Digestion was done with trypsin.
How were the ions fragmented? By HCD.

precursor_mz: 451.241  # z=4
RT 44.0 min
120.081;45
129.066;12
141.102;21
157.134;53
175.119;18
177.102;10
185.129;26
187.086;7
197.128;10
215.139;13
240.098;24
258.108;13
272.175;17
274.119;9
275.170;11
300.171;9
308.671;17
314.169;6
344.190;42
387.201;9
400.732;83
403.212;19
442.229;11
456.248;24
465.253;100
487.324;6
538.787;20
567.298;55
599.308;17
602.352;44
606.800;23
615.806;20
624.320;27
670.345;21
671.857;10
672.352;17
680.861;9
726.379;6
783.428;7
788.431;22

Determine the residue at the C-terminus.
R, arginine.

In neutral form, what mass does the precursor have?
Taking the proton mass 1.00728 off the m/z and then multiplying by 4 gives 1800.935 Da.

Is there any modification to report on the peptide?
None.

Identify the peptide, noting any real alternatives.
ALEQLNGFELAGRPMR
Estimated confidence: high
Other candidates: -

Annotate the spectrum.
Imm-F at 120.081; AG internal at 129.066; a2 at 157.134; y1 at 175.119; b2 at 185.129; EQ-H2O internal at 240.098; EQ internal at 258.108; y5++ at 308.671; b3 at 314.169; y6++ at 344.190; y7++ at 400.732; y3 at 403.212; b4 at 442.229; y8-H2O++ at 456.248; y8++ at 465.253; y9++ at 538.787; y10++ at 567.298; y5-NH3 at 599.308; y11-NH3++ at 615.806; y11++ at 624.320; y6-NH3 at 670.345; y12-H2O++ at 671.857; y12-NH3++ at 672.352; y12++ at 680.861; b7 at 726.379; y7-NH3 at 783.428

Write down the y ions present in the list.
y1, y3, y5, y6, y7, y8, y9, y10, y11 and y12.

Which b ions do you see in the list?
b2, b3, b4 and b7.